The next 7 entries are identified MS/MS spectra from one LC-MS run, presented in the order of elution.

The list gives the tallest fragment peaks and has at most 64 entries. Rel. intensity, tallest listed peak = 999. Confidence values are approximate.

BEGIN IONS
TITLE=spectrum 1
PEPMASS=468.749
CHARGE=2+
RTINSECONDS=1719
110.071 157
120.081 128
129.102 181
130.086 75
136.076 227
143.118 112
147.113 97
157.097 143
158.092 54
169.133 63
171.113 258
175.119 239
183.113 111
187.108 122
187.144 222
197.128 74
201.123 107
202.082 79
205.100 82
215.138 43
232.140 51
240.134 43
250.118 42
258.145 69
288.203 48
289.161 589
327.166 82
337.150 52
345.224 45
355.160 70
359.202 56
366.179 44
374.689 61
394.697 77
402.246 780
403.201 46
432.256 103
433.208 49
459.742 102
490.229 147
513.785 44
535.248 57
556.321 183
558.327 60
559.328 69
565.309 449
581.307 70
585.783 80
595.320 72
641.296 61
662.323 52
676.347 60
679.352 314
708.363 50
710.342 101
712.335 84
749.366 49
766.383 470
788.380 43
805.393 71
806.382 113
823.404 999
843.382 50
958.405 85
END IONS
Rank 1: LGSNYLGGR (confidence 99%)
Bond coverage: 8 of 8
Protein: FAD-dependent oxidoreductase domain-containing protein 1 (FOXRED1, Q96CU9)
Protein's organism: Homo sapiens
Order taken from the database: none
Peak assignments: 136.076 [imm Y]; 143.118 [a2]; 158.092 [y1-NH3]; 171.113 [b2]; 175.119 [y1]; 202.082 [internal SN]; 232.140 [y2]; 240.134 [b3-H2O]; 258.145 [b3]; 289.161 [y3]; 355.160 [b4-NH3]; 374.689 [y7-H2O²⁺]; 402.246 [y4]; 403.201 [y8-H2O²⁺]; 459.742 [prec-H2O²⁺]; 535.248 [b5]; 565.309 [y5]; 662.323 [y6-NH3]; 679.352 [y6]; 766.383 [y7]; 805.393 [y8-H2O]; 806.382 [y8-NH3]; 823.404 [y8]

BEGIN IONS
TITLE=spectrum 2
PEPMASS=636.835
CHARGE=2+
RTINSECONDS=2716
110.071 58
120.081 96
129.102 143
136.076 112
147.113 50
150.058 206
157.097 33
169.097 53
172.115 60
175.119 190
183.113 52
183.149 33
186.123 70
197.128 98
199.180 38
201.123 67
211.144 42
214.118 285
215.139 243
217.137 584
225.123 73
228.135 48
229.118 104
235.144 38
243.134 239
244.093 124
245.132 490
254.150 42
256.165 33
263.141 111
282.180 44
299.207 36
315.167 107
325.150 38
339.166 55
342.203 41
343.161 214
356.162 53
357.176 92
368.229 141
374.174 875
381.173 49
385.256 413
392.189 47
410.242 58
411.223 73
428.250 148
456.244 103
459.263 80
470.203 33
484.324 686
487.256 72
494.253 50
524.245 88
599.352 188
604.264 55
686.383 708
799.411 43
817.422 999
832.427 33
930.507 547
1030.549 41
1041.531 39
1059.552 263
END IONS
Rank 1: GGVELMSDVPIR (confidence 99%)
Bond coverage: 8 of 11
Protein: Trifunctional enzyme subunit beta, mitochondrial (HADHB, P55084)
Protein's organism: Homo sapiens
Order taken from the database: G1-V3, P10-I11
Peak assignments: 129.102 [internal GV-CO]; 157.097 [internal GV]; 175.119 [y1]; 183.149 [internal PI-CO]; 186.123 [a3]; 197.128 [internal VP]; 201.123 [internal VE-CO]; 211.144 [internal PI]; 214.118 [b3]; 215.139 [internal EL-CO]; 217.137 [internal LM-CO]; 225.123 [internal EL-H2O]; 229.118 [internal VE]; 243.134 [internal EL]; 245.132 [internal LM]; 315.167 [a4]; 325.150 [b4-H2O]; 342.203 [internal VEL]; 343.161 [b4]; 356.162 [internal ELM-H2O]; 368.229 [y3-NH3]; 374.174 [internal ELM]; 385.256 [y3]; 428.250 [a5]; 456.244 [b5]; 484.324 [y4]; 599.352 [y5]; 686.383 [y6]; 799.411 [y7-H2O]; 817.422 [y7]; 930.507 [y8]; 1041.531 [y9-H2O]; 1059.552 [y9]

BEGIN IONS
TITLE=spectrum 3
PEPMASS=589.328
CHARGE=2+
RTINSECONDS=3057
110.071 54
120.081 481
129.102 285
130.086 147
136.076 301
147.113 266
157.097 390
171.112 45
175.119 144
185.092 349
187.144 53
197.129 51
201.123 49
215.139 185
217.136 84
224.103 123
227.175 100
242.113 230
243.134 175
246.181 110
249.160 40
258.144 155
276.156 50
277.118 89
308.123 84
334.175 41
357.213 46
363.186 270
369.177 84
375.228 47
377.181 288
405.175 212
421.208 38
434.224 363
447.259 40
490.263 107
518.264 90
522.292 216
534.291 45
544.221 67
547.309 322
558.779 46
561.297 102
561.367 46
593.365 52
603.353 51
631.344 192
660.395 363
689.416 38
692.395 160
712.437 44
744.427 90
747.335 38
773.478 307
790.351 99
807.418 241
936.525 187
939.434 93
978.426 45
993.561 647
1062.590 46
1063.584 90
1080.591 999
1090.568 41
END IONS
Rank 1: PSGYLLLASEK (confidence 99%)
Bond coverage: 10 of 10
Protein: FAD-dependent oxidoreductase domain-containing protein 1 (FOXRED1, Q96CU9)
Protein's organism: Homo sapiens
Order taken from the database: none
Peak assignments: 129.102 [y1-H2O]; 130.086 [y1-NH3]; 136.076 [imm Y]; 147.113 [y1]; 157.097 [a2]; 185.092 [b2]; 224.103 [b3-H2O]; 227.175 [internal LL]; 242.113 [b3]; 258.144 [y2-H2O]; 276.156 [y2]; 308.123 [internal SGY]; 334.175 [internal GYL]; 363.186 [y3]; 377.181 [a4]; 405.175 [b4]; 421.208 [internal SGYL]; 434.224 [y4]; 447.259 [internal GYLL]; 490.263 [a5]; 518.264 [b5]; 547.309 [y5]; 603.353 [a6]; 631.344 [b6]; 660.395 [y6]; 744.427 [b7]; 773.478 [y7]; 993.561 [y9]; 1062.590 [y10-H2O]; 1080.591 [y10]

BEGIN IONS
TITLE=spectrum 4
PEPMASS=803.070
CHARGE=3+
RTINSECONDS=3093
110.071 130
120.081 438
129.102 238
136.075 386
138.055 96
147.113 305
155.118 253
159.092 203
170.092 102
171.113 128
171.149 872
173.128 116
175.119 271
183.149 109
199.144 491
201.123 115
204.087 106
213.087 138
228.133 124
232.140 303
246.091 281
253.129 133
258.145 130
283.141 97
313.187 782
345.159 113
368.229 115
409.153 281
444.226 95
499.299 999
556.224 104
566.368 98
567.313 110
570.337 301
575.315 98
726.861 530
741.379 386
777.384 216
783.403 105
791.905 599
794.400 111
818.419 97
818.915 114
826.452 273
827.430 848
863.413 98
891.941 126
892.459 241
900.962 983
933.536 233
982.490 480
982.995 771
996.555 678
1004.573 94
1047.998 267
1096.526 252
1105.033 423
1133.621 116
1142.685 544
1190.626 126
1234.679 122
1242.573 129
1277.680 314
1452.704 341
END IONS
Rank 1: VVNMYFATGFSGHGLQQAPGIGR (confidence 99%)
Bond coverage: 16 of 22
Protein: FAD-dependent oxidoreductase domain-containing protein 1 (FOXRED1, Q96CU9)
Protein's organism: Homo sapiens
Order taken from the database: G9-F10, G14-L15, P19-I21
Peak assignments: 110.071 [imm H]; 120.081 [imm F]; 136.075 [imm Y]; 171.113 [internal GL]; 171.149 [a2]; 175.119 [y1]; 199.144 [b2]; 228.133 [internal GIG]; 232.140 [y2]; 246.091 [internal NM]; 313.187 [b3]; 345.159 [internal VNM]; 409.153 [internal NMY]; 444.226 [b4]; 499.299 [y5]; 556.224 [internal NMYF]; 567.313 [y11²⁺]; 570.337 [y6]; 741.379 [y15²⁺]; 783.403 [y16-NH3²⁺]; 791.905 [y16²⁺]; 818.419 [y17-H2O²⁺]; 818.915 [y17-NH3²⁺]; 826.452 [y8]; 827.430 [y17²⁺]; 892.459 [y18-NH3²⁺]; 900.962 [y18²⁺]; 982.490 [y19²⁺]; 982.995 [y19²⁺ 13C]; 996.555 [y10]; 1047.998 [y20²⁺]; 1096.526 [y21-NH3²⁺]; 1105.033 [y21²⁺]; 1133.621 [y11]; 1190.626 [y12]; 1277.680 [y13]

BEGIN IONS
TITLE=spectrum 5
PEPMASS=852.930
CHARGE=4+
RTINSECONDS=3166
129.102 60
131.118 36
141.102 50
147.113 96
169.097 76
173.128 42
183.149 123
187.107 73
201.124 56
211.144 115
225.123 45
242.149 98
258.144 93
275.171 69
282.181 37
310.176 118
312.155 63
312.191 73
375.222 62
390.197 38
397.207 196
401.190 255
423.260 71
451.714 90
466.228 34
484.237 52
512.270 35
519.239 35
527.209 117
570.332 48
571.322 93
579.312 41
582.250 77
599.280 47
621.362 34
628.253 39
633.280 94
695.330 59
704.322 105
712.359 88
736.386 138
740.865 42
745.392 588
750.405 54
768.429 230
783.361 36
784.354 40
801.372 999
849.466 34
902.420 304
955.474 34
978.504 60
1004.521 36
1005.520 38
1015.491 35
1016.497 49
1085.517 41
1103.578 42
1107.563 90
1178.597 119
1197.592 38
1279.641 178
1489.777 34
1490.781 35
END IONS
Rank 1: [Acetyl]-AVEEGIVLGGGC[Carbamidomethyl]ALLRC[Carbamidomethyl]IPALDSLTPANEDQK (confidence 90%)
Bond coverage: 9 of 31
Protein: 60 kDa heat shock protein, mitochondrial (HSPD1, P10809)
Protein's organism: Homo sapiens
Order taken from the database: A1-P19, A20-L24
Peak assignments: 129.102 [y1-H2O]; 147.113 [y1]; 258.144 [y2-NH3]; 275.171 [y2]; 282.181 [internal IPA]; 312.191 [internal LTP]; 390.197 [y3]; 397.207 [internal PALD]; 401.190 [y7²⁺]; 451.714 [y8²⁺]; 484.237 [internal PALDS]; 519.239 [y4]; 527.209 [internal PANED]; 633.280 [y5]; 704.322 [y6]; 740.865 [y14-H2O²⁺]; 783.361 [y7-H2O]; 801.372 [y7]; 902.420 [y8]; 955.474 [y17-H2O²⁺]; 1004.521 [b19²⁺]; 1085.517 [y10-NH3]

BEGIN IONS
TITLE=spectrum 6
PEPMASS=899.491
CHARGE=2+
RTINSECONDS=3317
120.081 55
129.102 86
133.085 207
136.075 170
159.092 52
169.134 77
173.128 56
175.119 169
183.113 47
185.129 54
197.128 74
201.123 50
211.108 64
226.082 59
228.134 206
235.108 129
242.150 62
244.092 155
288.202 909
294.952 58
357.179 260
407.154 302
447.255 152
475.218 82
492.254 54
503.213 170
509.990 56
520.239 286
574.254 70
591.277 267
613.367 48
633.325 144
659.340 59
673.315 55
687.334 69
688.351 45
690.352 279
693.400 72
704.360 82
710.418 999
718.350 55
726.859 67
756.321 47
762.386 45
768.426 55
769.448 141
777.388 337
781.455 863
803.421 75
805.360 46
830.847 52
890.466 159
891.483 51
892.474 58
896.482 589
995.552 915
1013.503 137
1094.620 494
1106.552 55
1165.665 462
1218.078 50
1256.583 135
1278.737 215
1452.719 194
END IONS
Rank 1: INEYLAVVDAPPLDLR (confidence 99%)
Bond coverage: 12 of 15
Protein: FAD-dependent oxidoreductase domain-containing protein 1 (FOXRED1, Q96CU9)
Protein's organism: Homo sapiens
Order taken from the database: I1-N2, P12-D14
Peak assignments: 136.075 [imm Y]; 175.119 [y1]; 185.129 [internal LA]; 211.108 [b2-NH3]; 226.082 [internal NE-H2O]; 228.134 [b2]; 244.092 [internal NE]; 288.202 [y2]; 357.179 [b3]; 407.154 [internal NEY]; 503.213 [b4-NH3]; 520.239 [b4]; 613.367 [y5]; 633.325 [b5]; 687.334 [b6-NH3]; 704.360 [b6]; 710.418 [y6]; 781.455 [y7]; 896.482 [y8]; 995.552 [y9]; 1094.620 [y10]; 1165.665 [y11]; 1278.737 [y12]

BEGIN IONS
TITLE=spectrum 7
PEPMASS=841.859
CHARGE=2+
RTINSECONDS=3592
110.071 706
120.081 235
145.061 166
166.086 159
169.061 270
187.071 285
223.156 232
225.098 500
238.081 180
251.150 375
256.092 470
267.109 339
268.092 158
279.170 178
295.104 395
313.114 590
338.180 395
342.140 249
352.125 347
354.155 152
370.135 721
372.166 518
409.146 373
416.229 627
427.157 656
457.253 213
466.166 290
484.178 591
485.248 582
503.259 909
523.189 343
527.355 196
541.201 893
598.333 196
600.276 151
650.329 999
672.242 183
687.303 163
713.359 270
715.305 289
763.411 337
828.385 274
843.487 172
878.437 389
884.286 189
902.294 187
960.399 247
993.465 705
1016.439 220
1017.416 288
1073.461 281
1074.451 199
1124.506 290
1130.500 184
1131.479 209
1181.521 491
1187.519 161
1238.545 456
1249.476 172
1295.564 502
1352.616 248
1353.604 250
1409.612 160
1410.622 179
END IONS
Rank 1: EGSGGGGGMDDIFSHIF (confidence 99%)
Bond coverage: 14 of 16
Protein: DnaJ homolog subfamily A member 2 (DNAJA2, O60884)
Protein's organism: Homo sapiens
Order taken from the database: E1-G2
Peak assignments: 110.071 [imm H]; 120.081 [imm F]; 145.061 [internal GS]; 166.086 [y1]; 169.061 [b2-H2O]; 187.071 [b2]; 223.156 [internal HI-CO]; 225.098 [internal SH]; 251.150 [internal HI]; 256.092 [b3-H2O]; 279.170 [y2]; 313.114 [b4-H2O]; 338.180 [internal SHI]; 354.155 [internal FSH-H2O]; 370.135 [b5-H2O]; 372.166 [internal FSH]; 416.229 [y3]; 427.157 [b6-H2O]; 484.178 [b7-H2O]; 485.248 [y4-H2O]; 503.259 [y4]; 541.201 [b8-H2O]; 650.329 [y5]; 672.242 [b9-H2O]; 763.411 [y6]; 878.437 [y7]; 902.294 [b11-H2O]; 993.465 [y8]; 1124.506 [y9]; 1181.521 [y10]; 1238.545 [y11]; 1249.476 [b14-H2O]; 1295.564 [y12]; 1409.612 [y14]; 1410.622 [y14 13C]

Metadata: Sample: Homo sapiens. Fragmentation method: HCD.